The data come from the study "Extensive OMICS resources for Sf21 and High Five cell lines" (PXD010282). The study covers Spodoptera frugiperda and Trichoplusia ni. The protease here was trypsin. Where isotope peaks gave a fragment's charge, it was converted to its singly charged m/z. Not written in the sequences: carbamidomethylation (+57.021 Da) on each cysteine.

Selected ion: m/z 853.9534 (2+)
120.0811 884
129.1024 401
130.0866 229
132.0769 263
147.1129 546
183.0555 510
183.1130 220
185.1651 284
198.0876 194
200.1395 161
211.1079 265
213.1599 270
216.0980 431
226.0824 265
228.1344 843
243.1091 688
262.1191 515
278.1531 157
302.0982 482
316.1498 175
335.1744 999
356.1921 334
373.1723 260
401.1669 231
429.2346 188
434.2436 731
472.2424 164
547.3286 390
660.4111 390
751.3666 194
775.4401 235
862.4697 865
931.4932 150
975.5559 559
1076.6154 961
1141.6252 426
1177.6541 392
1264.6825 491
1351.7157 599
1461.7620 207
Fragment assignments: 129.1024: y1-H2O, 130.0866: y1-NH3, 147.1129: y1, 185.1651: int LV-CO, 198.0876: int QS-H2O, 200.1395: a2, 211.1079: b2-NH3, 213.1599: int LV, 216.0980: int QS, 228.1344: b2, 243.1091: int NQ, 278.1531: y2, 316.1498: int LSD, 335.1744: y3, 356.1921: b3, 429.2346: int LSDL, 434.2436: y4, 547.3286: y5, 660.4111: y6, 775.4401: y7, 862.4697: y8, 975.5559: y9, 1177.6541: y11, 1264.6825: y12, 1351.7157: y13, 1461.7620: y14-H2O
Possible identities:
  INQSSTTLSDLLVGMK (very strong)
Monoisotopic mass: 1705.8920 Da | Mass error: +0.1 ppm | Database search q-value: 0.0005 | Order taken from the database: I1-N2